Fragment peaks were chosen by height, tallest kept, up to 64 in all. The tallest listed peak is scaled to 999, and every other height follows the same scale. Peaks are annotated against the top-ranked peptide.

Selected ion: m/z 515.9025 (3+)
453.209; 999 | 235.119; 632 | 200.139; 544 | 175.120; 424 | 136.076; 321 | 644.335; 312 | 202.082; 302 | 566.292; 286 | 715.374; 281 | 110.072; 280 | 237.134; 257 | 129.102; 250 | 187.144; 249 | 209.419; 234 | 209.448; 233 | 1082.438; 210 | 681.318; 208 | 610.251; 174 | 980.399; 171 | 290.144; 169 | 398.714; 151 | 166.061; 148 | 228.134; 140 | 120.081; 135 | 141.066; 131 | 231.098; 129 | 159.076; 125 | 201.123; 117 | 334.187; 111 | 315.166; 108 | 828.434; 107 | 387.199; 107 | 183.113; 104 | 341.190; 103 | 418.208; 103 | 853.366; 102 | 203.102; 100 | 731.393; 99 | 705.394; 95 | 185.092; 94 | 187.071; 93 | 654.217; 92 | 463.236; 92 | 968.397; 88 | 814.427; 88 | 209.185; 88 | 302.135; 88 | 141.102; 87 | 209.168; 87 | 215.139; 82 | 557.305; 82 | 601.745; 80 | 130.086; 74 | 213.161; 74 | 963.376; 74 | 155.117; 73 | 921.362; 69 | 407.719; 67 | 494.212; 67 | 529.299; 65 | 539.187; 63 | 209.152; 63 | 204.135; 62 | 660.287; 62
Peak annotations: 110.07 H immonium, 136.08 Y immonium, 175.12 y1, 200.14 a2, 228.13 b2, 290.14 y2, 453.21 y3, 566.29 y4, 610.25 y10 2+, 681.32 y5, 853.37 y7, 963.38 b9-NH3, 968.40 y8, 980.40 b9, 1082.44 y9
Putative IDs:
1. NLVHNN[Deamidated]GDDIYDR - 95%
Calculated mass: 1544.6855 Da; Error: +0.1 ppm; Cleavages seen: 10 of 12; Order not fixed by the main ion series: N1-L2, G7-D8

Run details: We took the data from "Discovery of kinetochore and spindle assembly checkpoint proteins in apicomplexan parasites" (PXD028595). Material from Plasmodium berghei anka was analysed. Experimental condition: strain: ANKA; extract: immunoprecipitation (on-bead digest). Spectra were acquired on Q Exactive HF.